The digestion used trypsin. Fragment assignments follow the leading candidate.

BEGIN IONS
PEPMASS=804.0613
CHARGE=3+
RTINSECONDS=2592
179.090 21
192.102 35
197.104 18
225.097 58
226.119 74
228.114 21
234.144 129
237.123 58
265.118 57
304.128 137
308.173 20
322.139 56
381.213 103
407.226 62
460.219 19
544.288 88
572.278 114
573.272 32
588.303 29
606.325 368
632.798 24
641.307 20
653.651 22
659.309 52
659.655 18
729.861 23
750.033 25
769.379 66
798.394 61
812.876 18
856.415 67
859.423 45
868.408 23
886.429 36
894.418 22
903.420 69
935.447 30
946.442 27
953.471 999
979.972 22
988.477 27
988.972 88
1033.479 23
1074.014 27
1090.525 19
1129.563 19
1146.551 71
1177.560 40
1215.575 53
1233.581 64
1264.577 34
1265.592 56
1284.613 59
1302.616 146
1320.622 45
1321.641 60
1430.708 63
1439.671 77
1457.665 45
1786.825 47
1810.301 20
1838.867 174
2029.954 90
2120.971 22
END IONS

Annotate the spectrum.
| m/z | ion |
|---|---|
| 197.104 | int. HS-CO |
| 225.097 | int. HS |
| 226.119 | int. PQ |
| 234.144 | y2 |
| 237.123 | a2 |
| 265.118 | b2 |
| 304.128 | b3-H2O |
| 308.173 | int. GLH |
| 322.139 | b3 |
| 381.213 | y3 |
| 460.219 | int. PQFS |
| 544.288 | a5 |
| 572.278 | b5 |
| 588.303 | y5-H2O |
| 606.325 | y5 |
| 632.798 | y11++ |
| 641.307 | b6-H2O |
| 659.309 | b6 |
| 769.379 | y6 |
| 798.394 | parent-NH3+++ |
| 856.415 | y7 |
| 859.423 | b8 |
| 935.447 | y8-H2O |
| 946.442 | b9 |
| 953.471 | y8 |
| 979.972 | y18-NH3++ |
| 988.477 | y18++ |
| 1033.479 | b10 |
| 1090.525 | y9 |
| 1146.551 | b11 |
| 1177.560 | y10 |
| 1215.575 | b12-H2O |
| 1233.581 | b12 |
| 1264.577 | y11 |
| 1302.616 | b13-H2O |
| 1320.622 | b13 |
| 1439.671 | b14-H2O |
| 1786.825 | b17-H2O |
| 1838.867 | y17 |
| 2029.954 | b19 |

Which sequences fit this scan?
- YTGLHSSLSSLSSHPSYPQFSK, probability 99%

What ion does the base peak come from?
m/z 953.471: y8, the last 8 residues (PSYPQFSK), charge 1+.

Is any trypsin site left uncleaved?
No site was missed.